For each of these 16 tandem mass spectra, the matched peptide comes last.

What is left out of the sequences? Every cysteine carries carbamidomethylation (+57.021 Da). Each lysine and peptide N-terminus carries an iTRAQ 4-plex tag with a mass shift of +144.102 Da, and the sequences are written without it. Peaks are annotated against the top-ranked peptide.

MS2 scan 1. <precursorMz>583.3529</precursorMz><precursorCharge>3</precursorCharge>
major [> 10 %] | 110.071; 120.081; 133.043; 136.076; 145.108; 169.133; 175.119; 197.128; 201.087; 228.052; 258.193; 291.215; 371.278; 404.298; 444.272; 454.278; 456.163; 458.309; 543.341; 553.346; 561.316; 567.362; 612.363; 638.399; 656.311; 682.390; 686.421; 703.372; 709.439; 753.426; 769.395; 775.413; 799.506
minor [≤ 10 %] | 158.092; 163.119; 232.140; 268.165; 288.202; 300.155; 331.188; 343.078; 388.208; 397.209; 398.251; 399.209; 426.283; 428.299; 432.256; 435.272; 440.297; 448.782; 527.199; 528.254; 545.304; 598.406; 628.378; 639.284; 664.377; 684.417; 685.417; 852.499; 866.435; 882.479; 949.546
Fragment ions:
136.076: immonium Y
145.108: intact tag
169.133: int PV-CO
197.128: int PV
201.087: int AE
258.193: b(1)
268.165: int PVA
291.215: y(1)
300.155: int VAE
371.278: b(2)
397.209: int PVAE
440.297: b(3)-H2O
454.278: y(2)
458.309: b(3)
553.346: y(3)
664.377: y(4)-H2O
682.390: y(4)
686.421: b(5)
753.426: y(5)
799.506: b(6)
852.499: y(6)
949.546: y(7)
Leading candidate: IISLDLPVAEVYK
Estimated confidence: 99%
Mods: only the fixed ones | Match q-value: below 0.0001

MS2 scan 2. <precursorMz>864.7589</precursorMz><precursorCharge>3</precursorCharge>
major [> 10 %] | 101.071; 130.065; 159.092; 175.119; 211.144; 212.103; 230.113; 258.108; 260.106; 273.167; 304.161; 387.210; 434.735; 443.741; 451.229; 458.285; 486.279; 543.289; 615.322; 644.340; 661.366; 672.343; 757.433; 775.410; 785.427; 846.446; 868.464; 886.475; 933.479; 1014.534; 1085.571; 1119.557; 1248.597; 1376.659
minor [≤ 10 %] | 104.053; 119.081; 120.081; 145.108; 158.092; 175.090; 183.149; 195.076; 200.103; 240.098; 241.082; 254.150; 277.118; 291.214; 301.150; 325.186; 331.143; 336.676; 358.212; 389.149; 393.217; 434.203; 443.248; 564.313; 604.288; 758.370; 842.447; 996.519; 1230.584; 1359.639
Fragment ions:
101.071: immonium Q
104.053: immonium M
120.081: immonium F
145.108: intact tag
158.092: y(1)-NH3
159.092: immonium W
175.119: y(1)
183.149: int PL-CO
200.103: int QA
211.144: int PL
212.103: int NP
230.113: int TQ
240.098: int QE-H2O
258.108: int QE
260.106: int MQ
273.167: b(1)
277.118: int FE
301.150: int TQA
304.161: y(2)
325.186: int NPL
331.143: int QAM
358.212: int PLF
387.210: b(2)
389.149: int MQE
434.203: y(3)-NH3
451.229: y(3)
458.285: a(3)
486.279: b(3)
564.313: y(4)
615.322: b(4)
644.340: y(5)-NH3
661.366: y(5)
672.343: b(5)
757.433: a(6)
775.410: y(6)
785.427: b(6)
846.446: y(7)
868.464: b(7)-H2O
886.475: b(7)
933.479: y(8)
996.519: b(8)-H2O
1014.534: b(8)
1085.571: b(9)
1119.557: y(9)
1230.584: y(10)-H2O
1248.597: y(10)
1359.639: y(11)-NH3
1376.659: y(11)
Leading candidate: QNVEGITQAMQEWSANPLFER
Estimated confidence: 99%
Mods: only the fixed ones | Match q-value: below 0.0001

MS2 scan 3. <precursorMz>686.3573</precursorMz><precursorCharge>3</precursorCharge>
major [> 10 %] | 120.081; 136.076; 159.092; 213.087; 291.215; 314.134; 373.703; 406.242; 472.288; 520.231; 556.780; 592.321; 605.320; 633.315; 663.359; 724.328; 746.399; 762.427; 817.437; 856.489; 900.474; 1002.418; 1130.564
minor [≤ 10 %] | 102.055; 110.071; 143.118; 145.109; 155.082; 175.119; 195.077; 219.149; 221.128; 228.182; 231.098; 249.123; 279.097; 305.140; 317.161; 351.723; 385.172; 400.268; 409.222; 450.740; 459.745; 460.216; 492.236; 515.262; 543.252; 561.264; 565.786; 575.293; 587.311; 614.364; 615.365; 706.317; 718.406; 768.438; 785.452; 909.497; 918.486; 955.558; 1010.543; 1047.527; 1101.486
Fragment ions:
102.055: immonium E
120.081: immonium F
145.109: intact tag
159.092: immonium W
213.087: int TE-H2O
221.128: int TF-CO
231.098: int TE
249.123: int TF
291.215: y(1)
305.140: b(1)
406.242: y(2)
492.236: a(3)
520.231: b(3)
575.293: y(3)-NH3
592.321: y(3)
605.320: a(4)
633.315: b(4)
663.359: y(4)
718.406: a(5)
746.399: b(5)
762.427: y(5)
817.437: b(6)
900.474: b(7)-H2O
909.497: y(6)
918.486: b(7)
1010.543: y(7)
1047.527: b(8)
1130.564: b(9)-H2O
Leading candidate: CSQLLATETFVAWDK
Estimated confidence: 99%
Mods: only the fixed ones | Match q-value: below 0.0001

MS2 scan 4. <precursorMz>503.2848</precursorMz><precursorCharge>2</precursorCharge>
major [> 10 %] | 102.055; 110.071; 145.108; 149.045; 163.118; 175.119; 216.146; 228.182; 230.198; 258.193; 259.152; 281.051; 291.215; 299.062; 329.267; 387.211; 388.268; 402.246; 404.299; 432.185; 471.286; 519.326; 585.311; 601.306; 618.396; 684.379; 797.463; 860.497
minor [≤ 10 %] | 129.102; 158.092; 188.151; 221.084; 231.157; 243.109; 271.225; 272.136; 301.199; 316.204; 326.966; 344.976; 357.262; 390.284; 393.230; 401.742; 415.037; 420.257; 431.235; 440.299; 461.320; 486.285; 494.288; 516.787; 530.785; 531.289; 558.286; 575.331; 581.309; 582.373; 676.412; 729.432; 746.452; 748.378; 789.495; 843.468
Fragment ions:
145.108: intact tag
158.092: y(1)-NH3
175.119: y(1)
230.198: a(1)
258.193: b(1)
272.136: y(2)-NH3
329.267: a(2)
357.262: b(2)
431.235: y(4)
440.299: b(3)-CH4SO
471.286: precursor-CH4SO 2+
486.285: b(3)-H2O
575.331: b(4)
582.373: b(5)-CH4SO
585.311: y(6)-CH4SO
684.379: y(7)-CH4SO
748.378: y(7)
Leading candidate: LVM(ox)AAANR
Estimated confidence: 90%
Mods: oxidation on M3 | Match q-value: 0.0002

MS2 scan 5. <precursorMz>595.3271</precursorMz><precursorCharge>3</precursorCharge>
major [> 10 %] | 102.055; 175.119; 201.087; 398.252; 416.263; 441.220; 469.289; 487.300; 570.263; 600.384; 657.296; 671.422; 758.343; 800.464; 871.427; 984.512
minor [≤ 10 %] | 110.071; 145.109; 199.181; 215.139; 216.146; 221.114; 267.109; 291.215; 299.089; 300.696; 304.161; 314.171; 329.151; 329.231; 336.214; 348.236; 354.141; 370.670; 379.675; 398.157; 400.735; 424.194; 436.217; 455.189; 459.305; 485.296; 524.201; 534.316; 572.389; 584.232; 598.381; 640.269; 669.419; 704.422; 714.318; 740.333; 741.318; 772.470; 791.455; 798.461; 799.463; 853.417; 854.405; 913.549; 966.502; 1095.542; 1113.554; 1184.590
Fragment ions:
102.055: immonium E
110.071: immonium H
145.109: intact tag
175.119: y(1)
201.087: int AE
215.139: int LT
216.146: b(1)
221.114: y(3) 2+
267.109: int EH
304.161: y(2)
314.171: int IAE
329.151: y(5) 2+
329.231: b(2)
354.141: int SEH
370.670: y(6)-H2O 2+
379.675: y(6) 2+
398.252: b(3)-H2O
416.263: b(3)
424.194: y(3)-NH3
436.217: y(7) 2+
441.220: y(3)
455.189: int TSEH
459.305: a(4)
469.289: b(4)-H2O
487.300: b(4)
570.263: y(4)
572.389: a(5)
600.384: b(5)
640.269: y(5)-NH3
657.296: y(5)
671.422: b(6)
740.333: y(6)-H2O
741.318: y(6)-NH3
758.343: y(6)
772.470: a(7)
800.464: b(7)
853.417: y(7)-H2O
854.405: y(7)-NH3
871.427: y(7)
913.549: b(8)
966.502: y(8)-H2O
984.512: y(8)
1095.542: y(9)-H2O
1113.554: y(9)
1184.590: y(10)
Leading candidate: ALSAIAELLTSEHER
Estimated confidence: 99%
Mods: only the fixed ones | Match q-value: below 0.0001

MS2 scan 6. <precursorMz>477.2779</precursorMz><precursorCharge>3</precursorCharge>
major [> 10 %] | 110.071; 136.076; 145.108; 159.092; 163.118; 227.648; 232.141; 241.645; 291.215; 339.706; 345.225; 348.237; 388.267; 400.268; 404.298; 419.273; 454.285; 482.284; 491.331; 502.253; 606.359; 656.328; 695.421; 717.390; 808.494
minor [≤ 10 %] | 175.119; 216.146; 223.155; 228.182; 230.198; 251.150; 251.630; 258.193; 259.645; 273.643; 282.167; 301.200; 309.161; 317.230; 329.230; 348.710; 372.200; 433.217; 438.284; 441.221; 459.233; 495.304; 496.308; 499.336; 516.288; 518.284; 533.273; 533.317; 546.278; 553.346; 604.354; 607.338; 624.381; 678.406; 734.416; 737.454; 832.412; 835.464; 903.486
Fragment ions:
110.071: immonium H
145.108: intact tag
223.155: int IH-CO
232.141: b(1)
241.645: b(3) 2+
251.150: int IH
291.215: y(1)
317.230: a(2)
339.706: b(5)-H2O 2+
345.225: b(2)
348.710: b(5) 2+
404.298: y(2)
454.285: a(3)
482.284: b(3)
491.331: y(3)
606.359: y(4)
678.406: b(5)-H2O
717.390: y(5)-NH3
734.416: y(5)
835.464: y(6)
Leading candidate: SIHLTQDSLK
Estimated confidence: 99%
Mods: only the fixed ones | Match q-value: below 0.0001

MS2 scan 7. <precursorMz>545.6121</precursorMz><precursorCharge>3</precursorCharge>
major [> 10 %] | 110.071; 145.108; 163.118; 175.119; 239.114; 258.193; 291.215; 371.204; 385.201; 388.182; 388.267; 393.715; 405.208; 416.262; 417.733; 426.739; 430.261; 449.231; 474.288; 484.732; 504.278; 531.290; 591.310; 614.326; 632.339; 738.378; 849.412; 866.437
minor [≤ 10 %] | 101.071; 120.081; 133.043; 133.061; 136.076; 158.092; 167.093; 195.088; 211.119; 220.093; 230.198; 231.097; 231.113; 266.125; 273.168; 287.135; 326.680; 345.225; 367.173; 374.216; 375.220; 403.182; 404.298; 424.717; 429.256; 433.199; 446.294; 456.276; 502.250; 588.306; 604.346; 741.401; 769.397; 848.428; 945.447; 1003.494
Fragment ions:
101.071: immonium Q
110.071: immonium H
120.081: immonium F
145.108: intact tag
158.092: y(1)-NH3
175.119: y(1)
211.119: int TH-CO
230.198: a(1)
231.097: int TE
239.114: int TH
258.193: b(1)
266.125: int HQ
287.135: y(2)-NH3
345.225: b(2)
367.173: int THQ
385.201: b(6) 2+
388.182: y(3)-NH3
388.267: a(3)
405.208: y(3)
416.262: b(3)
424.717: y(7)-H2O 2+
449.231: b(7) 2+
502.250: y(8) 2+
504.278: y(4)
531.290: b(4)
591.310: y(5)
604.346: a(5)
614.326: b(5)-H2O
632.339: b(5)
738.378: y(6)
741.401: a(6)
769.397: b(6)
848.428: y(7)-H2O
849.412: y(7)-NH3
866.437: y(7)
1003.494: y(8)
Leading candidate: ISADTHQFSVTER
Estimated confidence: 99%
Mods: only the fixed ones | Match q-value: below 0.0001

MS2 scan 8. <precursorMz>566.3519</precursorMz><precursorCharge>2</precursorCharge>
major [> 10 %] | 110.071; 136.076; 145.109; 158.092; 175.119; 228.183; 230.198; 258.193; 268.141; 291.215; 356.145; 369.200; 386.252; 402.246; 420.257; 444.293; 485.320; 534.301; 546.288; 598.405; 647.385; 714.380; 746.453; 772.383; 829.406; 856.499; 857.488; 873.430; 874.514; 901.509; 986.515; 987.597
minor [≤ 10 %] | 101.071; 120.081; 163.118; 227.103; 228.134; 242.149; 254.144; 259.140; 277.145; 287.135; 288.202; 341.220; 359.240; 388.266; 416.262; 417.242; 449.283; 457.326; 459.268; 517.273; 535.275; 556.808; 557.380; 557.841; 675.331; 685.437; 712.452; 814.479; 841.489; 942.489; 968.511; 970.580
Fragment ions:
101.071: immonium Q
145.109: intact tag
228.134: int QV
230.198: a(1)
258.193: b(1)
291.215: y(1)
341.220: int QVL
386.252: b(2)
402.246: y(2)-H2O
420.257: y(2)
457.326: a(3)
485.320: b(3)
517.273: y(3)-NH3
534.301: y(3)
557.841: precursor-NH3 2+
598.405: b(4)
647.385: y(4)
712.452: b(5)
746.453: y(5)
841.489: b(6)
856.499: y(6)-H2O
857.488: y(6)-NH3
874.514: y(6)
Leading candidate: IQVLNEK
Estimated confidence: 99%
Mods: only the fixed ones | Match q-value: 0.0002

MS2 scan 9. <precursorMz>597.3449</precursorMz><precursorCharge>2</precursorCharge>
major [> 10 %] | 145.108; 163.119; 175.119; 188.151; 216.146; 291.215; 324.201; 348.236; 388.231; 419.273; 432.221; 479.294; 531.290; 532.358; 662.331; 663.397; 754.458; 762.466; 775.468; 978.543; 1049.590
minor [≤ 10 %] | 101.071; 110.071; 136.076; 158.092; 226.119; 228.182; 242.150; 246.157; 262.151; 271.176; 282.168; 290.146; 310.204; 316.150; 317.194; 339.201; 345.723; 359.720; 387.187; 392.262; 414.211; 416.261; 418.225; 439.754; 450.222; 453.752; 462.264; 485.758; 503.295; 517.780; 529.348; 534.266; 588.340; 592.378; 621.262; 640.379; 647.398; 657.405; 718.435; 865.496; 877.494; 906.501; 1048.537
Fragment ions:
145.108: intact tag
188.151: a(1)
216.146: b(1)
242.150: int IAG
291.215: y(1)
316.150: int TDV
317.194: b(2)
348.236: y(2)
414.211: b(3)-H2O
419.273: y(3)
432.221: b(3)
503.295: a(4)
531.290: b(4)
532.358: y(4)
588.340: precursor-H2O 2+
662.331: b(5)
663.397: y(5)
762.466: y(6)
877.494: y(7)
978.543: y(8)
Leading candidate: ATDVMIAGK
Estimated confidence: 99%
Mods: only the fixed ones | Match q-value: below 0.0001

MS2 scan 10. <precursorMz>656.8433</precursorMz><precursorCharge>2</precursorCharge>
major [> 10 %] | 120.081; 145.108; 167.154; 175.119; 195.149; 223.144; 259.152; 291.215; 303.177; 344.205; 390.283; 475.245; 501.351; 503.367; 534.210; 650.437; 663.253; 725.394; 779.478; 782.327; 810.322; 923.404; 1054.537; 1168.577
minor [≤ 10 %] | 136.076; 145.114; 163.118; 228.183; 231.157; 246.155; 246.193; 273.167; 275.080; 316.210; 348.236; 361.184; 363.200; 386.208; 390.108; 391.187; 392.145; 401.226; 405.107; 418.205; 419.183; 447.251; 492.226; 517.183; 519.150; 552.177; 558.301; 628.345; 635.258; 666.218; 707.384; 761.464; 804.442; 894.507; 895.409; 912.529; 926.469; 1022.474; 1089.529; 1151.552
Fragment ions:
120.081: immonium F
145.108: intact tag
231.157: a(1)
259.152: b(1)
291.215: y(1)
390.283: y(2)
391.187: a(2)
392.145: int DEF
405.107: int CDE
419.183: b(2)
503.367: y(3)
517.183: b(3)-NH3
534.210: b(3)
552.177: int CDEF
635.258: a(4)
650.437: y(4)
663.253: b(4)
761.464: y(5)-H2O
779.478: y(5)
782.327: a(5)
810.322: b(5)
894.507: y(6)
895.409: a(6)
923.404: b(6)
1022.474: b(7)
1054.537: y(7)
Leading candidate: NCDEFLVK
Estimated confidence: 99%
Mods: only the fixed ones | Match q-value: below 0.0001

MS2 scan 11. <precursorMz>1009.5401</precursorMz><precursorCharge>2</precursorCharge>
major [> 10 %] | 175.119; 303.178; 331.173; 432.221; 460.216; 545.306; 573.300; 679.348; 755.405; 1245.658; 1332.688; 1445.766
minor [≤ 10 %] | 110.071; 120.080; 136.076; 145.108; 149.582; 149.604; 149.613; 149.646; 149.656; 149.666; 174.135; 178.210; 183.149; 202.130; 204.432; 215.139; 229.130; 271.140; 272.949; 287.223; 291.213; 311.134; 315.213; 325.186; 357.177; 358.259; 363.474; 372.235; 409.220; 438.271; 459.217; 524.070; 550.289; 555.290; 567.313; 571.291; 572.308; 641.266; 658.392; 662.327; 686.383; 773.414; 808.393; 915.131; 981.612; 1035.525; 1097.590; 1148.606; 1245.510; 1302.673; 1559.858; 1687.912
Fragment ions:
136.076: immonium Y
145.108: intact tag
174.135: a(1)
175.119: y(1)
202.130: b(1)
229.130: y(2)-NH3
271.140: int QAA
303.178: a(2)
325.186: int PLN
331.173: b(2)
357.177: int NLE
409.220: y(3)
432.221: a(3)
438.271: int PLNL
460.216: b(3)
545.306: a(4)
555.290: b(4)-H2O
567.313: int PLNLE
573.300: b(4)
658.392: a(5)
662.327: y(6)-NH3
679.348: y(6)
686.383: b(5)
755.405: b(6)-H2O
773.414: b(6)
808.393: y(7)
1035.525: y(9)
1097.590: b(9)
1148.606: y(10)
1245.658: y(11)
1332.688: y(12)
1445.766: y(13)
1687.912: y(15)
Leading candidate: GEELLSPLNLEQAAYAR
Estimated confidence: 99%
Mods: only the fixed ones | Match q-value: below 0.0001

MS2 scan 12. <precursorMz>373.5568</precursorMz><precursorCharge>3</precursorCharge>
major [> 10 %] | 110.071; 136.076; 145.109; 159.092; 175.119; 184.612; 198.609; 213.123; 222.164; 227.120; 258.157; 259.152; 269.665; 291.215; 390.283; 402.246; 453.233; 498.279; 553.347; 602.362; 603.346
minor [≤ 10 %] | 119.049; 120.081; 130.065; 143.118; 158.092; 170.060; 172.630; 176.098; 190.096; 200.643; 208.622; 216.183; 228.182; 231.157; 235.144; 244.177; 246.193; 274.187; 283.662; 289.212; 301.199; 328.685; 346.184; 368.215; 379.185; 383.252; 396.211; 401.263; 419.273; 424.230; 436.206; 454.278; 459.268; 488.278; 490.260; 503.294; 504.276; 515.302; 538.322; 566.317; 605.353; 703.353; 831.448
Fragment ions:
110.071: immonium H
136.076: immonium Y
145.109: intact tag
190.096: b(2)-NH3 2+
198.609: b(2) 2+
227.120: b(3) 2+
231.157: a(1)
259.152: b(1)
274.187: y(1)-NH3
283.662: b(4) 2+
291.215: y(1)
368.215: a(2)
379.185: b(2)-NH3
390.283: y(2)
396.211: b(2)
436.206: b(3)-NH3
453.233: b(3)
538.322: a(4)
553.347: y(3)
566.317: b(4)
Leading candidate: NHGLYVK
Estimated confidence: 99%
Mods: only the fixed ones | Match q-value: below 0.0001

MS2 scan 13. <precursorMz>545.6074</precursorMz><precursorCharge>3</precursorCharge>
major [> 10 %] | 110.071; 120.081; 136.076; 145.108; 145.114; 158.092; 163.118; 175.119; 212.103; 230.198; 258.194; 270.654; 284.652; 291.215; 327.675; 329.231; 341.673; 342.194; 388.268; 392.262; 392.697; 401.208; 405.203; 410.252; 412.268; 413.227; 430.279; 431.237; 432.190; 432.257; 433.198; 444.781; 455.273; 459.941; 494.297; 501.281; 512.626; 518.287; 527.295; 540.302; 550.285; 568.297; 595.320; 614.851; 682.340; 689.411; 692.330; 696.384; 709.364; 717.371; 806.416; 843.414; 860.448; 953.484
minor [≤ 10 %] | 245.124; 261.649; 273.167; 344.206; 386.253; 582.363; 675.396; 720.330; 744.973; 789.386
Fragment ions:
110.071: immonium H
120.081: immonium F
136.076: immonium Y
145.108: intact tag
158.092: y(1)-NH3
175.119: y(1)
245.124: y(2)-NH3
284.652: b(4) 2+
341.673: b(5) 2+
344.206: b(2)
413.227: b(3)-H2O
431.237: b(3)
432.190: int PNYG
432.257: y(4)
540.302: a(4)
550.285: b(4)-H2O
568.297: b(4)
595.320: y(5)
682.340: b(5)
692.330: y(6)-NH3
709.364: y(6)
789.386: y(7)-NH3
806.416: y(7)
953.484: y(8)
Leading candidate: AQSHNFPNYGLSR
Estimated confidence: 99%
Mods: only the fixed ones | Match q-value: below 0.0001

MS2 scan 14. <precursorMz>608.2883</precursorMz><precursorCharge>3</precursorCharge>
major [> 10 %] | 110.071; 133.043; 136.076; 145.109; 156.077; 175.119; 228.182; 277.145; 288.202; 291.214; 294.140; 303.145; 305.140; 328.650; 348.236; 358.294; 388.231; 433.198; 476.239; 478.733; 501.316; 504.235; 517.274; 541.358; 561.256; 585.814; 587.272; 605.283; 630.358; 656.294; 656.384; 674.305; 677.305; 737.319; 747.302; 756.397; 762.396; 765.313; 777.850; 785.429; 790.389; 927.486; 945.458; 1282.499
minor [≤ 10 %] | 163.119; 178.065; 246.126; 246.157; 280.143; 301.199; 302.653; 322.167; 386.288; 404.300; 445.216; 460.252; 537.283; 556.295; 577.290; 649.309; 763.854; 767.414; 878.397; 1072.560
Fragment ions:
110.071: immonium H
133.043: immonium C(cam)
145.109: intact tag
156.077: y(1)
277.145: a(1)
305.140: b(1)
358.294: int KI-CO
386.288: int KI
388.231: int DK
433.198: b(2)
476.239: a(3)
501.316: int DKI
504.235: b(3)
517.274: int EDK
541.358: y(3)
577.290: a(4)
587.272: b(4)-H2O
605.283: b(4)
630.358: int EDKI
656.384: y(4)
677.305: int CEDK
737.319: a(5)
747.302: b(5)-H2O
765.313: b(5)
767.414: y(5)-H2O
777.850: b(10) 2+
785.429: y(5)
878.397: b(6)
945.458: y(6)
1282.499: b(9)
Leading candidate: CQATCLCEDKIH
Estimated confidence: 99%
Mods: only the fixed ones | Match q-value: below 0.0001

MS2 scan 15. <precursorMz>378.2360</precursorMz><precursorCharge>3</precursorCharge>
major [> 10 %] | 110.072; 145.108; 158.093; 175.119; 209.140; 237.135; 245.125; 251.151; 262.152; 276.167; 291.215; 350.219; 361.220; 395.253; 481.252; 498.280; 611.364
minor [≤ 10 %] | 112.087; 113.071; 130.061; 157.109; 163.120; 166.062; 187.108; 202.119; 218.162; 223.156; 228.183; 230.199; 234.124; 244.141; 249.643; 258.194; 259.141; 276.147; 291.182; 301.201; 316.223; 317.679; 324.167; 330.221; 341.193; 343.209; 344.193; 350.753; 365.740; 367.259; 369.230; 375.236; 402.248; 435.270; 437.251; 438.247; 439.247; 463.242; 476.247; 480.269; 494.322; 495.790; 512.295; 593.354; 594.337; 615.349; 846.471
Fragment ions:
112.087: immonium R-NH3
145.108: intact tag
157.109: y(1)-H2O
158.093: y(1)-NH3
175.119: y(1)
218.162: a(1)
259.141: y(2)-NH3
276.167: y(2)
435.270: y(6)-H2O 2+
615.349: y(5)
Leading candidate: TKPLETR
Estimated confidence: 90%
Mods: only the fixed ones | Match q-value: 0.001

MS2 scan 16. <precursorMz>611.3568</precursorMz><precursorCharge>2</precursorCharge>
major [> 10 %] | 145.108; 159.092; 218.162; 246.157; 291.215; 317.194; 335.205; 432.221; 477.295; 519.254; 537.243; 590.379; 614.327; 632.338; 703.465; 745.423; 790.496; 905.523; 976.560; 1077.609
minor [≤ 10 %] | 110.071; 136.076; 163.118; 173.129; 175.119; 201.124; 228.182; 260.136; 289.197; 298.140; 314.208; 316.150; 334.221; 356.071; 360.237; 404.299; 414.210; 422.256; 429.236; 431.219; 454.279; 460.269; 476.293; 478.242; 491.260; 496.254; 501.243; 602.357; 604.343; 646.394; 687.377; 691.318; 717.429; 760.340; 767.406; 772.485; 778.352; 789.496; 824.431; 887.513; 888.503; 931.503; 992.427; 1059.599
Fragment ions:
145.108: intact tag
159.092: immonium W
173.129: int SL-CO
201.124: int SL
246.157: a(1)
291.215: y(1)
314.208: int SLL
414.210: b(3)-H2O
432.221: b(3)
460.269: y(2)-NH3
477.295: y(2)
491.260: a(4)
501.243: b(4)-H2O
519.254: b(4)
590.379: y(3)
602.357: precursor-H2O 2+
604.343: a(5)
614.327: b(5)-H2O
632.338: b(5)
703.465: y(4)
717.429: a(6)
745.423: b(6)
772.485: y(5)-H2O
790.496: y(5)
931.503: b(7)
Leading candidate: ESASLLWK
Estimated confidence: 98%
Mods: only the fixed ones | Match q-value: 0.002

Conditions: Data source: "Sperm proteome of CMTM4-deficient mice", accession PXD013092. The biological source of the sample is Mus musculus. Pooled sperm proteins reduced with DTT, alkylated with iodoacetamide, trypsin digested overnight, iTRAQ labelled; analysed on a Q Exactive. Recorded for this sample: material: sperm; itraq mix: Cmtm4 knockout and wild type. For digestion, trypsin was used. Source instrument: Q Exactive.